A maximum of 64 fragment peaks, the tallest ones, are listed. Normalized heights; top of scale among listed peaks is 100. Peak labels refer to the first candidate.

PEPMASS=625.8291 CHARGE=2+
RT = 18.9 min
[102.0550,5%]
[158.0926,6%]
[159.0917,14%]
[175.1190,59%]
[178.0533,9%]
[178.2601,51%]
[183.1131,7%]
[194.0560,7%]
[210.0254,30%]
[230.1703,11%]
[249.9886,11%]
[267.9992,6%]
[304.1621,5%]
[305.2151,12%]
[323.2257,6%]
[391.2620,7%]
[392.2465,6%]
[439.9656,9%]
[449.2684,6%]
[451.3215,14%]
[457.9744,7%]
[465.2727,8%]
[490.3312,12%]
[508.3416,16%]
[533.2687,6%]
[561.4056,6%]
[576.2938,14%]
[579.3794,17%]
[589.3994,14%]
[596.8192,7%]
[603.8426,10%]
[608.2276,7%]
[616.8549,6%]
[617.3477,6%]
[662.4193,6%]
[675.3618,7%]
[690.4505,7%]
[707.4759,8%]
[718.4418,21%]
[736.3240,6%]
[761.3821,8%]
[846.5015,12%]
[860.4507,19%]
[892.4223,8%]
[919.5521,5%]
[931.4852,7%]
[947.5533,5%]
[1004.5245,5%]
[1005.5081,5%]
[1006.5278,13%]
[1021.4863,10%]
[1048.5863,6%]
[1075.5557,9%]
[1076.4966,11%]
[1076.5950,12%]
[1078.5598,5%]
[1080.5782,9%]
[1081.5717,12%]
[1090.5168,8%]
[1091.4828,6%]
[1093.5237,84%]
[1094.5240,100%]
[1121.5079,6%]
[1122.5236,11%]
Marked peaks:
m/z 175.1190: y1 +R
m/z 576.2938: y5
m/z 392.2465: b1 +[+304.2071]-S
m/z 449.2684: b2 +G
m/z 675.3618: b4 +PE
m/z 892.4223: b6 +C[+57.0215]G
m/z 1005.5081: b7 +L
m/z 158.0926: y1-NH3
m/z 102.0550: immonium E
m/z 305.2151: whole tag
Candidates, best first:
- [+304.2071]-SGPEC[+57.0215]GLAR	fairly high
Modifications: a TMTpro tag on the N-terminus and carbamidomethylation on C5
Elemental formula: C45[13C]7H88N14[15N]2O17S
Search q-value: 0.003
Protein: ADAMTS-like protein 2 (Adamtsl2, Q7TSK7)
Position in protein: 839-847
Species: Mus musculus
Precursor neutral mass: 1249.644 Da
Order taken from the database: P3-E4, C5-G6

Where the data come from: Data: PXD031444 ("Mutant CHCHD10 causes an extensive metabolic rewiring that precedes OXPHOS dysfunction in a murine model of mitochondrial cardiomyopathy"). Origin (species): Mus musculus. Proteolysis was carried out with trypsin. Instrument = Orbitrap Fusion Lumos; fragmentation = HCD.